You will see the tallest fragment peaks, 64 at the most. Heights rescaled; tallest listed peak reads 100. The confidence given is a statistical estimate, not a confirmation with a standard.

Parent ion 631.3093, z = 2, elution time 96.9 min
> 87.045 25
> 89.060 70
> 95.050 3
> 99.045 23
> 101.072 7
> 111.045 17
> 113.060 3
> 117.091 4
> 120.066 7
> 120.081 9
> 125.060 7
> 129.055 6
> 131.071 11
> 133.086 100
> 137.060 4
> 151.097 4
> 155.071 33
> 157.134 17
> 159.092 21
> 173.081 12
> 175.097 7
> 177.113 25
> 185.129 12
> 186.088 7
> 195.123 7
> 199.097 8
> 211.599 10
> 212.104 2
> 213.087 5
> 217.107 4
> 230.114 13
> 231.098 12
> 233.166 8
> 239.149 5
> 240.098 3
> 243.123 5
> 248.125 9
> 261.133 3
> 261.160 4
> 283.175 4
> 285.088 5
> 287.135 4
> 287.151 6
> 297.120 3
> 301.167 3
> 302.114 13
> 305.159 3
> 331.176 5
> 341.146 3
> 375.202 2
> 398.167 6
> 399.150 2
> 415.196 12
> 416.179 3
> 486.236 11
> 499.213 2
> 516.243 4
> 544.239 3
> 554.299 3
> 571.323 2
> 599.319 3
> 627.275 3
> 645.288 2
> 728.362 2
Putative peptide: ALWDIETGQQT
Certainty: 0.99
Mods: none | Formula: C55H84N14O20 | Backbone bonds with an ion: 6 of 10 | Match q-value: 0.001 | Measured neutral mass: 1260.604 Da
Fragment assignments: 159.092: imm. W | 157.134: a2 | 230.114: y2-H2O | 231.098: y2-NH3 | 415.196: y4-H2O | 185.129: b2 | 486.236: b4 | 248.125: y2 | 101.072: imm. Q | 120.066: y1 | 516.243: y5-H2O | 599.319: b5 | 416.179: y4-NH3 | 728.362: b6 | 571.323: a5 | 645.288: y6-H2O

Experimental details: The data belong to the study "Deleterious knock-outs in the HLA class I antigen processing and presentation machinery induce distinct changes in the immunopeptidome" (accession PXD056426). The sample was taken from Homo sapiens. Sample details: strain: HAP1; material: cultured cells; extract: HLA class I immunopeptides (W6/32 immunoprecipitation). The peptides were analyzed without enzymatic digestion. MS2 spectra: HCD, acquired on Q Exactive HF.